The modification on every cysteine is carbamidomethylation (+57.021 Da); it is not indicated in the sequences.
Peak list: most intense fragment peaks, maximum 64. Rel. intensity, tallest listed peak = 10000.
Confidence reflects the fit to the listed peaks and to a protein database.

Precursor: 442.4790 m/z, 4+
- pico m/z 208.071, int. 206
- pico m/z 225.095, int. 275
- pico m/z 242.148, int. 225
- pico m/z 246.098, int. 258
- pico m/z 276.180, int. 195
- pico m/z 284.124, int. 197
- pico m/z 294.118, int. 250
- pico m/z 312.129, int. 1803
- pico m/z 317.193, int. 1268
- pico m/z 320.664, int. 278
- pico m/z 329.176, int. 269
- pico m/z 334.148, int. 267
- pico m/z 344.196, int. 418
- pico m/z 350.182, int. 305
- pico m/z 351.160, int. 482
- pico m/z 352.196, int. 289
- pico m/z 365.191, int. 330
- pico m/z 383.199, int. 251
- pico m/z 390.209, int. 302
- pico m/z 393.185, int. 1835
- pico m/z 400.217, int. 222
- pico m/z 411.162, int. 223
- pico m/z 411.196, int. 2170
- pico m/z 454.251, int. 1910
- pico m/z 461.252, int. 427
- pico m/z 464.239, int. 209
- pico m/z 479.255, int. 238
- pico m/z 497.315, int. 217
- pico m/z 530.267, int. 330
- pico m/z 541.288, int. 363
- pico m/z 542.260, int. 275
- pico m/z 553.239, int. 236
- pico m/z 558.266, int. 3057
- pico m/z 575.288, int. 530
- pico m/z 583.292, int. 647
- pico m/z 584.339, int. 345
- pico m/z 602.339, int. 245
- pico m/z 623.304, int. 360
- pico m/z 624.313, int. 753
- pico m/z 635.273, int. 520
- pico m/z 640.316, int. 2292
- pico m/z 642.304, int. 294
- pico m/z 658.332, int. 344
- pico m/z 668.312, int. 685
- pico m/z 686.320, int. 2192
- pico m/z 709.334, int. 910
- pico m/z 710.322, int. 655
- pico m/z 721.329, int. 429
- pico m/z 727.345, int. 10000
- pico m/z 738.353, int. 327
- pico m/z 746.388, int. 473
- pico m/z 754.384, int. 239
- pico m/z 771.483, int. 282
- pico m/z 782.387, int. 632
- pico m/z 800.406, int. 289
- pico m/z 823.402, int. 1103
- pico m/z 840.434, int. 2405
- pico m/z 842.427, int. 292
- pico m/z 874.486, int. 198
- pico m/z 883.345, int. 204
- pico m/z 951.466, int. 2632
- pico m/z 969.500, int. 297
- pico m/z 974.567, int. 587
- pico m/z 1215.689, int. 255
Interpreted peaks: 317.193: y3 +AAR, 454.251: y4 +H, 583.292: y5 +E, 640.316: y6 +G, 320.664: y6^2+, 727.345: y7 +S, 840.434: y8 +I, 541.288: y10^2+ +LQ, 225.095: b2 +SH, 312.129: b3 +S, 411.196: b4 +V, 558.266: b5 +F, 686.320: b6 +Q, 464.239: b8^2+ +LQ, 709.334: y7-H2O, 710.322: y7-NH3, 823.402: y8-NH3, 951.466: y9-NH3, 294.118: b3-H2O, 393.185: b4-H2O, 668.312: b6-H2O, 782.387: b7-NH3, 530.267: a5, 658.332: a6, 242.148: internal QL, 411.162: internal SGEH
Ranked matches: {"SHSVFQLQISGEHAAR": "almost certain"}
Elemental formula: C76H119N25O24
Theoretical neutral mass: 1765.8860 Da
Precursor error: +0.5 ppm
Explained intensity: 76%
Backbone bonds with an ion: 11 of 15
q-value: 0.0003
Observed mass: 1765.887 Da
Residues whose order the peaks leave open: S1-H2, L7-Q8, A14-R16

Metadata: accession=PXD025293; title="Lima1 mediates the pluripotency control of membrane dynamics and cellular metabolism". The specimen is from Mus musculus. The sample: treatment: proximity-dependent biotinylation of Lima1 interactors; extract: anti-biotin antibody enrichment of biotinylated peptides. Proteins were proteolysed with trypsin. Mass spectrometer used: timsTOF Pro. Charge deconvolution was applied to those fragments whose charge was readable.